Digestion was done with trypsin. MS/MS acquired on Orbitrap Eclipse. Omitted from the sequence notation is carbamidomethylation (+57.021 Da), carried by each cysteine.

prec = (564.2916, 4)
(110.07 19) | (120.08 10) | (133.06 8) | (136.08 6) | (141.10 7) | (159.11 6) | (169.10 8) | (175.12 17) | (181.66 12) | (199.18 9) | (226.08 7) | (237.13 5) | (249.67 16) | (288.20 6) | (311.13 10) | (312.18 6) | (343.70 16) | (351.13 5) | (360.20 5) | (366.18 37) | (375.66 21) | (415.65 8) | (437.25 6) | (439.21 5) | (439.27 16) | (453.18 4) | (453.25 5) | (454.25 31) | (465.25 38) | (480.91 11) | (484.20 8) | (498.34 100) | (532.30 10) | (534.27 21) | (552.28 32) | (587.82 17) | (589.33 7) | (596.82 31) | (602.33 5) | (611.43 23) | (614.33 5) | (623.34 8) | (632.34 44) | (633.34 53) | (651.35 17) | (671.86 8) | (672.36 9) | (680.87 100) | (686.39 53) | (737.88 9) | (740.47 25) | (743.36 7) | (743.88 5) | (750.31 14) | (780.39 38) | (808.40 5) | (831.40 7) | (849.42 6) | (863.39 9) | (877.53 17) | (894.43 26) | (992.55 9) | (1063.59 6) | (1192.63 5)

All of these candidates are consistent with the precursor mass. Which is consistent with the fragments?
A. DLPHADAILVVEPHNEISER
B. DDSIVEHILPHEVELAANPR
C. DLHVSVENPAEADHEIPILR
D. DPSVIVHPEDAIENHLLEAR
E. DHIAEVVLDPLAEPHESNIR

C; DLHVSVENPAEADHEIPILR.

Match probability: 99%
Annotation: 175.12 y1 | 288.20 y2 | 498.34 y4 | 249.67 y4²⁺ | 611.43 y5 | 740.47 y6 | 877.53 y7 | 439.27 y7²⁺ | 992.55 y8 | 1063.59 y9 | 532.30 y9²⁺ | 1192.63 y10 | 596.82 y10²⁺ | 632.34 y11²⁺ | 680.87 y12²⁺ | 454.25 y12³⁺ | 737.88 y13²⁺ | 366.18 b3 | 465.25 b4 | 552.28 b5 | 651.35 b6 | 780.39 b7 | 894.43 b8 | 587.82 y10-H2O²⁺ | 671.86 y12-H2O²⁺ | 534.27 b5-H2O | 633.34 b6-H2O | 439.21 b8-NH3²⁺ | 437.25 a4 | 141.10 int PA-CO | 169.10 int PA | 237.13 int HV | 484.20 int PAEAD | 110.07 imm. H | 672.36 y12-H2O²⁺ isotope